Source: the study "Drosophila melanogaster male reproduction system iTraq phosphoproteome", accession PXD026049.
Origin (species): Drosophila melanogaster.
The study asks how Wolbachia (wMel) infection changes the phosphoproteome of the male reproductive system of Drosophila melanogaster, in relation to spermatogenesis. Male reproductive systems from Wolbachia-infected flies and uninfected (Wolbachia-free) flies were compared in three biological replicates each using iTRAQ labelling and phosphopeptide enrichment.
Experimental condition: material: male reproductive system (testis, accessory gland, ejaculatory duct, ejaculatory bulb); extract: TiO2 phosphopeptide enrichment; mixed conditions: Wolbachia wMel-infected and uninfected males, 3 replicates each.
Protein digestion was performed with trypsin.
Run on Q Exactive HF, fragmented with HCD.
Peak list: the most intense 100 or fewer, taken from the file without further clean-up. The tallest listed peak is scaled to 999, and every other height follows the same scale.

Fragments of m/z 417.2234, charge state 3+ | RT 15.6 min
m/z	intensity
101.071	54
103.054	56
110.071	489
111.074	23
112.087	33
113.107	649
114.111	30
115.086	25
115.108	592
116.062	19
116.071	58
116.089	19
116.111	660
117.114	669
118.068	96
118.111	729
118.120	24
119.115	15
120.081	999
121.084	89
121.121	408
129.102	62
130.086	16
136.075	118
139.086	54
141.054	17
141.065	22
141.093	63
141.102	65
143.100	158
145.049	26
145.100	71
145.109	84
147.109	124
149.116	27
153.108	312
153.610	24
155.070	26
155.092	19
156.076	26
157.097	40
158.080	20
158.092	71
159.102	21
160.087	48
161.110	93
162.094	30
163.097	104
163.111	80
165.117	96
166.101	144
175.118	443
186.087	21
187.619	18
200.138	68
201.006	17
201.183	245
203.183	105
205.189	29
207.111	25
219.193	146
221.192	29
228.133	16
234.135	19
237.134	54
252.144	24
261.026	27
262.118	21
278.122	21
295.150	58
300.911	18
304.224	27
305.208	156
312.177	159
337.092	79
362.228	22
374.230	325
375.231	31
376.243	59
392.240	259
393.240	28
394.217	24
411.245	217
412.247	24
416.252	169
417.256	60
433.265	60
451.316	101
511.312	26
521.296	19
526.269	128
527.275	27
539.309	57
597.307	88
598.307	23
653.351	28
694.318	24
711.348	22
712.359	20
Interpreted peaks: 175.118 -> y(1) +R, 312.177 -> y(2) +H, 411.245 -> y(3) +V, 526.269 -> y(4) +D, 597.307 -> y(5) +A, 711.348 -> y(6) +N, 392.240 -> b(1) +(itraq8)-S, 539.309 -> b(2) +F, 653.351 -> b(3) +N, 158.092 -> y(1)-NH3, 295.150 -> y(2)-NH3, 394.217 -> y(3)-NH3, 694.318 -> y(6)-NH3, 521.296 -> b(2)-H2O, 511.312 -> a(2), 110.071 -> imm. H, 112.087 -> imm. R-NH3, 305.208 -> intact tag, 113.107 -> reporter, 114.111 -> reporter, 115.108 -> reporter, 116.111 -> reporter, 117.114 -> reporter, 118.111 -> reporter, 118.120 -> reporter, 119.115 -> reporter, 121.121 -> reporter, 111.074 -> imm. H 13C, 393.240 -> b(1) 13C, 412.247 -> y(3) 13C, 527.275 -> y(4) 13C, 598.307 -> y(5) 13C
Rank 1: (itraq8)-SFNADVHR (0.99)
Chemical formula: C47[13C]7H84N17[15N]O16; Share of listed intensity explained: 54%; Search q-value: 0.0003; Organism: Drosophila melanogaster; Precursor neutral mass: 1248.648 Da; Order taken from the database: none